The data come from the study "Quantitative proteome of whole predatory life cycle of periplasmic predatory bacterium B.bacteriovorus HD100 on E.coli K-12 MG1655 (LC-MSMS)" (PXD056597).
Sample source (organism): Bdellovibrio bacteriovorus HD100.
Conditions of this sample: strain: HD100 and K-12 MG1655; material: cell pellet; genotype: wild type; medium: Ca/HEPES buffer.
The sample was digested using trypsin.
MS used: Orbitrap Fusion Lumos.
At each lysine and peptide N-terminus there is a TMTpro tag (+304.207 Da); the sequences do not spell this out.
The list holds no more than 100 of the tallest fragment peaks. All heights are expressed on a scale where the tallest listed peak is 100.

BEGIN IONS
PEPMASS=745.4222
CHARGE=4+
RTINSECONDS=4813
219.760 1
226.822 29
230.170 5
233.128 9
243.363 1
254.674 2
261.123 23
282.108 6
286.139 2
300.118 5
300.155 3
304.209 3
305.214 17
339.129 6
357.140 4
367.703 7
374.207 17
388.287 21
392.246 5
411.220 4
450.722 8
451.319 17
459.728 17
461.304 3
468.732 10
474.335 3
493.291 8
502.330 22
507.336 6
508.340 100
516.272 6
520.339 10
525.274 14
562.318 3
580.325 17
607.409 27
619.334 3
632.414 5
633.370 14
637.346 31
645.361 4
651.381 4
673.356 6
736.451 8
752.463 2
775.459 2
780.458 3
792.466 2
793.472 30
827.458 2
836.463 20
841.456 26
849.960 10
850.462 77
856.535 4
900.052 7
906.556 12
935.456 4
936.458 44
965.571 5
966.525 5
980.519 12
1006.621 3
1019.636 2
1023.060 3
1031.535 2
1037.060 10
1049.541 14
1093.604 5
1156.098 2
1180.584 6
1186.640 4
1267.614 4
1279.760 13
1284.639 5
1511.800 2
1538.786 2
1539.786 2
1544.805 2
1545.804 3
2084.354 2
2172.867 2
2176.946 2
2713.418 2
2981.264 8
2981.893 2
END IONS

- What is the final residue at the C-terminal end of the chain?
  It is lysine (K).

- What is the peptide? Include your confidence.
  STSGPSDLMSKPYILGEVGK
Reliability: very high, 99%
Competing matches: none close

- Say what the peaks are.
  * 508.34 = y2
* 850.46 = b11++
* 936.46 = b7
* 637.35 = b4
* 793.47 = y5
* 607.41 = y3
* 841.46 = b11-H2O++
* 261.12 = int. PY
* 502.33 = int. SK-H2O
* 451.32 = y1
* 580.33 = b3
* 374.21 = int. PYI
* 305.21 = cleaved tag
* 1049.54 = b8
* 633.37 = int. MSK-H2O
* 1279.76 = y9
* 980.52 = b13++
* 906.56 = y6
* 1037.06 = b14++
* 520.34 = int. SK
* 233.13 = int. PY-CO
* 493.29 = b2
* 736.45 = y4
* 900.05 = y11++
* 1180.58 = b9
* 282.11 = int. PSD-H2O
* 673.36 = int. PYILGE
* 392.25 = b1
* 965.57 = y12++
* 1093.60 = b15++
* 300.12 = int. PSD
* 357.14 = int. GPSD
* 651.38 = int. MSK
* 856.54 = y10++
* 1186.64 = b17++
* 1267.61 = b10
* 562.32 = b3-H2O
* 300.16 = int. LGE
* 619.33 = b4-H2O
* 780.46 = int. SKPY
* 304.21 = y3++
* 254.67 = y2++
* 1019.64 = y7
* 1031.54 = b8-H2O
* 775.46 = y5-H2O
* 286.14 = int. GEV

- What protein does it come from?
  Uncharacterized protein (Bd2644, Q6MJX2), residues 138 to 157.

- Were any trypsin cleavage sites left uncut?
  The peptide contains none.